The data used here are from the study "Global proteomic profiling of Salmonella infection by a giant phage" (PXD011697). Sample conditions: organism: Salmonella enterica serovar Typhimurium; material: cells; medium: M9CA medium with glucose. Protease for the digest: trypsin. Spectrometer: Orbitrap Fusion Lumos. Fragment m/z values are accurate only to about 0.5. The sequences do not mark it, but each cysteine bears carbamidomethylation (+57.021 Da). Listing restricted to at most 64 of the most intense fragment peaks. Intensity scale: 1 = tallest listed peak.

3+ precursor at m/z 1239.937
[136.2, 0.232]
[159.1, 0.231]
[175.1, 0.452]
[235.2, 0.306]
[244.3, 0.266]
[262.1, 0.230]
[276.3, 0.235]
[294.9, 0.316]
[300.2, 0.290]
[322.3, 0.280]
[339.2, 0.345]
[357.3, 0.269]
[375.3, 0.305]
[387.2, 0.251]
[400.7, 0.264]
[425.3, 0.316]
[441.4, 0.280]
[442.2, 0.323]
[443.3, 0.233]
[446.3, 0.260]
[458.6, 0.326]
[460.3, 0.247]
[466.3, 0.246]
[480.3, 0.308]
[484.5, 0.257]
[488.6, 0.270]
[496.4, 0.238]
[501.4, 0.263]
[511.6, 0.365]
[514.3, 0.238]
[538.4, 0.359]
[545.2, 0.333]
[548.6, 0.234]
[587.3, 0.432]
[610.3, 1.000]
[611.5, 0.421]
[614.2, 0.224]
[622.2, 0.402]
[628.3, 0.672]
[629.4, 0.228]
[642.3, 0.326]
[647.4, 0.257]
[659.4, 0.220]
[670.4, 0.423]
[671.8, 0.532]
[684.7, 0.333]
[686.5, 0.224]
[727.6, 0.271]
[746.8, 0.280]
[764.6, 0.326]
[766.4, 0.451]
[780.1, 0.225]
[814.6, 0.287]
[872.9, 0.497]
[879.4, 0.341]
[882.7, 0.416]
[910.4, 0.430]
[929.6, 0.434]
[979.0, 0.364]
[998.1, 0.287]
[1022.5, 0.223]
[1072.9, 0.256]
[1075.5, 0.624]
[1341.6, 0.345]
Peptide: M(ox)QTHHDLPVPAVSEGELVAEGYDLDALLNQHFR (prob. 99%)
Molecular formula: C163H249N45O53S | Monoisotopic mass: 3716.7893 Da | Cleavages seen: 15 of 32 | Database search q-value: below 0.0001 | Observed mass: 3716.789 Da
Fragment matches:
[136.2, 0.232] <immonium Y>
[159.1, 0.231] <?>
[175.1, 0.452] <y1>
[235.2, 0.306] <?>
[244.3, 0.266] <?>
[262.1, 0.230] <?>
[276.3, 0.235] <b2>
[294.9, 0.316] <?>
[300.2, 0.290] <?>
[322.3, 0.280] <y2>
[339.2, 0.345] <?>
[357.3, 0.269] <?>
[375.3, 0.305] <?>
[387.2, 0.251] <?>
[400.7, 0.264] <?>
[425.3, 0.316] <?>
[441.4, 0.280] <?>
[442.2, 0.323] <?>
[443.3, 0.233] <?>
[446.3, 0.260] <?>
[458.6, 0.326] <?>
[460.3, 0.247] <?>
[466.3, 0.246] <?>
[480.3, 0.308] <?>
[484.5, 0.257] <?>
[488.6, 0.270] <?>
[496.4, 0.238] <?>
[501.4, 0.263] <?>
[511.6, 0.365] <?>
[514.3, 0.238] <b4>
[538.4, 0.359] <b9²⁺>
[545.2, 0.333] <?>
[548.6, 0.234] <?>
[587.3, 0.432] <y4>
[610.3, 1.000] <?>
[611.5, 0.421] <?>
[614.2, 0.224] <?>
[622.2, 0.402] <b11²⁺>
[628.3, 0.672] <?>
[629.4, 0.228] <?>
[642.3, 0.326] <?>
[647.4, 0.257] <?>
[659.4, 0.220] <?>
[670.4, 0.423] <?>
[671.8, 0.532] <b12²⁺ or y11²⁺>
[684.7, 0.333] <?>
[686.5, 0.224] <?>
[727.6, 0.271] <?>
[746.8, 0.280] <?>
[764.6, 0.326] <?>
[766.4, 0.451] <b6>
[780.1, 0.225] <b14²⁺>
[814.6, 0.287] <y6>
[872.9, 0.497] <b16²⁺>
[879.4, 0.341] <b7>
[882.7, 0.416] <?>
[910.4, 0.430] <?>
[929.6, 0.434] <b17²⁺>
[979.0, 0.364] <b18²⁺>
[998.1, 0.287] <?>
[1022.5, 0.223] <?>
[1072.9, 0.256] <?>
[1075.5, 0.624] <b9>
[1341.6, 0.345] <y11>